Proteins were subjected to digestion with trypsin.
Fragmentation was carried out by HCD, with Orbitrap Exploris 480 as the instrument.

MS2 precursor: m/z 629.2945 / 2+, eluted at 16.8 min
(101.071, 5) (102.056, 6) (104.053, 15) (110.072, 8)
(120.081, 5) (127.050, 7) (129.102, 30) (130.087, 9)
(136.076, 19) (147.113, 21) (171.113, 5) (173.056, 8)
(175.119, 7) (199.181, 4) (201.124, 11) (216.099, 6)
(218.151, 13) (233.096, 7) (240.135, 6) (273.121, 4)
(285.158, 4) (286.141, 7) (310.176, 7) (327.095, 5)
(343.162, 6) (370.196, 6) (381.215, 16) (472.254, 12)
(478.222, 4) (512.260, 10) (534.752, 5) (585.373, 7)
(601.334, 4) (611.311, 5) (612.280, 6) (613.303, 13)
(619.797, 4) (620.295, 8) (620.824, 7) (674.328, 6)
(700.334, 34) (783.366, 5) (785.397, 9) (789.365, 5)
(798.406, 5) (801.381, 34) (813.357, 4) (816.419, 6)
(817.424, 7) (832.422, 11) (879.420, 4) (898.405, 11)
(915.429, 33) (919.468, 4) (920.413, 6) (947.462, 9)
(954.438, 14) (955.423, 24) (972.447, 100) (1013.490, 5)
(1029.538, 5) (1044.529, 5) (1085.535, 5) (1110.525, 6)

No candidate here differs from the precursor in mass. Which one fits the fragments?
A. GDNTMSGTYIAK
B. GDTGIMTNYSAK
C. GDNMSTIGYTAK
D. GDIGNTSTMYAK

Pick D, GDIGNTSTMYAK. The b and y ion matches total 5 for A, 4 for B, 4 for C and 13 for D.

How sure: 99%
Matched peaks:
104.05 → immonium M
129.10 → y1-H2O
130.09 → y1-NH3
136.08 → immonium Y
147.11 → y1
171.11 → IG internal
173.06 → b2
201.12 → y2-NH3
216.10 → NT internal
218.15 → y2
233.10 → TM internal
273.12 → GNT internal
285.16 → IGN internal
286.14 → b3
343.16 → b4
381.22 → y3
512.26 → y4
534.75 → y10-NH3 2+
613.30 → y5
620.30 → precursor-H2O 2+
700.33 → y6
783.37 → y7-H2O
801.38 → y7
898.41 → y8-NH3
915.43 → y8
954.44 → y9-H2O
955.42 → y9-NH3
972.45 → y9
1085.54 → y10